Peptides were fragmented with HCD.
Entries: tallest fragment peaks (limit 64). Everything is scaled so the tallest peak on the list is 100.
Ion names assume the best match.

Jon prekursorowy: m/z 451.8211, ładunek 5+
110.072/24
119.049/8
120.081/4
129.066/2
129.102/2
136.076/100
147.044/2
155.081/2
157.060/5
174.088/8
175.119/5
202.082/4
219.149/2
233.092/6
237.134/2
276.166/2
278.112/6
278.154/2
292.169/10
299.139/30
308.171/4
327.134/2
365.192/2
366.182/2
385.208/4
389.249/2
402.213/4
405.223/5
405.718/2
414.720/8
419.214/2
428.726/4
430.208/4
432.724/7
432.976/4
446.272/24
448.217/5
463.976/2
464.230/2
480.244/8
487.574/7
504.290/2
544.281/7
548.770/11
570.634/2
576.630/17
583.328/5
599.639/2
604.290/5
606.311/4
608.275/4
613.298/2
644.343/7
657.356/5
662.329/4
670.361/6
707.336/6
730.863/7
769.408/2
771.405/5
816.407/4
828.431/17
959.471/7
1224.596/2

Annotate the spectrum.
y1 +R (175.119) | y2 +T (276.166) | y3 +I (389.249) | y4 +G (446.272) | y5 +H (583.328) | y5++ (292.169) | y6 +S (670.361) | y7 +T (771.405) | y8 +G (828.431) | y8++ (414.720) | y9 +M (959.471) | y9++ (480.244) | y10++ +H (548.770) | y10+++ (366.182) | y11 +Q (1224.596) | y12++ +V (662.329) | y13++ +H (730.863) | y13+++ (487.574) | y15+++ +GL (544.281) | y16+++ +P (576.630) | b2 +YY (327.134) | y8-H2O++ (405.718) | y11-NH3++ (604.290) | a2 (299.139) | precursor-H2O^5 (448.217) | int. PG (155.081) | int. NS-CO (174.088) | int. NS (202.082) | int. HV (237.134) | int. YN (278.112) | int. GLH (308.171) | int. HVQ (365.192) | int. PGLH (405.223) | int. PGLHV (504.290) | immonium H (110.072) | immonium Y (136.076)

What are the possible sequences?
* YYNSPGLHVQHMGTSHGITR (prob. 99%)